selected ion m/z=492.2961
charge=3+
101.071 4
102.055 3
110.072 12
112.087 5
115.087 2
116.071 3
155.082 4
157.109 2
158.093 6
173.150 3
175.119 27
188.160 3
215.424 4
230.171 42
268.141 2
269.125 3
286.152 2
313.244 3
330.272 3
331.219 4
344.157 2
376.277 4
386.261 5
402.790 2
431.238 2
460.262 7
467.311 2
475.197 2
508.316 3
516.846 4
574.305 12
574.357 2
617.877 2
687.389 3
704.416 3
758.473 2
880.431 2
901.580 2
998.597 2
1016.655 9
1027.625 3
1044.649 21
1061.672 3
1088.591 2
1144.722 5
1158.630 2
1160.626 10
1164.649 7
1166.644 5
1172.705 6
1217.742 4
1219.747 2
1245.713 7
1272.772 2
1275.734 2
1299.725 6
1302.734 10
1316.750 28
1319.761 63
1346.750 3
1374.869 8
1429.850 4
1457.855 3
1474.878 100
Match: [TMT6plex]-TENLK[TMT6plex]QQR
Estimated confidence: 99%
PTMs: a TMT 6/10/11-plex tag on the N-terminus and a TMT 6/10/11-plex tag on K5
Calculated monoisotopic mass: 1473.8669 Da
Matched intensity: 51%
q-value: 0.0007
From protein: Syntaxin-5 (STX5, Q13190)
Location: 198-205
Taxon: Homo sapiens
Neutral mass: 1473.866 Da
Residues whose order the peaks leave open: none
Assignments:
imm. Q 101.071
imm. E 102.055
imm. R-NH3 112.087
y(1)-H2O 157.109
y(1)-NH3 158.093
y(1) 175.119
tag ion 230.171
y(2)-NH3 286.152
b(1) 331.219
y(3) 431.238
b(2) 460.262
y(6)^2+ 508.316
b(3) 574.305
b(4) 687.389
y(5) 901.580
y(6)-NH3 998.597
a(5) 1016.655
b(5)-NH3 1027.625
b(5) 1044.649
b(6) 1172.705
precursor 1474.878

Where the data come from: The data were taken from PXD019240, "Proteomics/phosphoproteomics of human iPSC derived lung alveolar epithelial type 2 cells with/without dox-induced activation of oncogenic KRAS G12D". The sample originates from Homo sapiens. Tryptic digestion, TMT 10-plex labelling of eight samples, pooling, basic reversed-phase HPLC into 12 fractions; each fraction analysed directly for proteome and after phosphopeptide enrichment; HCD on Q Exactive HF-X; MaxQuant/Andromeda peak lists. The proteins were cleaved with trypsin. The instrument used was Q Exactive HF-X. Charge deconvolution was applied to those fragments whose charge was readable.